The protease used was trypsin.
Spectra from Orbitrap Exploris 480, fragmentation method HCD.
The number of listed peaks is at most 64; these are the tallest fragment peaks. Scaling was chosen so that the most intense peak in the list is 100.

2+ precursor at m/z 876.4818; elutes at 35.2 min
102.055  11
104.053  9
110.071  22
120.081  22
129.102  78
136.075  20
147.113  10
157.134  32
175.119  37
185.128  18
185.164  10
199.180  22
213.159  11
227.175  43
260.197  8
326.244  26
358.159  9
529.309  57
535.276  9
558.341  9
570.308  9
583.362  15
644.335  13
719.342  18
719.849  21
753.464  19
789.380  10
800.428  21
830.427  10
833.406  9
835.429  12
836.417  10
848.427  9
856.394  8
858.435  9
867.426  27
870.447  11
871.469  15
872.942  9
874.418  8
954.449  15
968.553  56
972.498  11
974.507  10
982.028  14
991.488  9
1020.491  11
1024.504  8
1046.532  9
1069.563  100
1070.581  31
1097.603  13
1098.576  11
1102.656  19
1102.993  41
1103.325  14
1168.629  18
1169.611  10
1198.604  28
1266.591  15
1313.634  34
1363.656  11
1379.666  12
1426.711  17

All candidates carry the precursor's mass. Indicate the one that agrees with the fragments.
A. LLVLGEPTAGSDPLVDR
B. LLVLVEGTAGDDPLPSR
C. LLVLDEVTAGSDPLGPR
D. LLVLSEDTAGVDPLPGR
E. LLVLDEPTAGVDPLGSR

E fits best. Totals of matched b and y ions: 6 for A, 5 for B, 8 for C, 6 for D and 11 for E.

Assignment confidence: almost certain
Matched peaks: 102.055 -> Imm-E, 175.119 -> y1+, 199.180 -> a2+, 227.175 -> b2+, 326.244 -> b3+, 358.159 -> internal LDE, 529.309 -> y5+, 644.335 -> y6+, 800.428 -> y8+, 871.469 -> y9+, 1069.563 -> y11+, 1198.604 -> y12+, 1313.634 -> y13+, 1426.711 -> y14+